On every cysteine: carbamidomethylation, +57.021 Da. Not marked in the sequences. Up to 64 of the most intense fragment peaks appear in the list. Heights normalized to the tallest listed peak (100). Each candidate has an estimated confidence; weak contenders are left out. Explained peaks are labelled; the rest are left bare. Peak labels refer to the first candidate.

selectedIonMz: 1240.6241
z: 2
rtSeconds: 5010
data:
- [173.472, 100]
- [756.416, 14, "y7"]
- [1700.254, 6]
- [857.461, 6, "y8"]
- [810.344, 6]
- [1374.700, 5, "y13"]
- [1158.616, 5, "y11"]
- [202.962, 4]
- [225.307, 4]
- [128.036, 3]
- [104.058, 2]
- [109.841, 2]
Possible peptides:
- GETLLDQTTFTDTSITPVNEVAK (prob. 0.60)
- other (prob. 0.40)
Neutral mass: 2479.234 Da

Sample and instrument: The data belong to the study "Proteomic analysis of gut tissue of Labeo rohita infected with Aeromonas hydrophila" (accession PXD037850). Biological source: Labeo rohita. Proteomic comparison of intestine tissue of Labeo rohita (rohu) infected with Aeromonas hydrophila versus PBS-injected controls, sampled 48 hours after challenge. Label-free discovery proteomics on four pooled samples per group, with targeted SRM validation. Experimental condition: material: intestine tissue; treatment: vehicle (PBS injection); time: 48 hours post infection. Digestion: trypsin. Instrument: Orbitrap Fusion (fragmentation by HCD).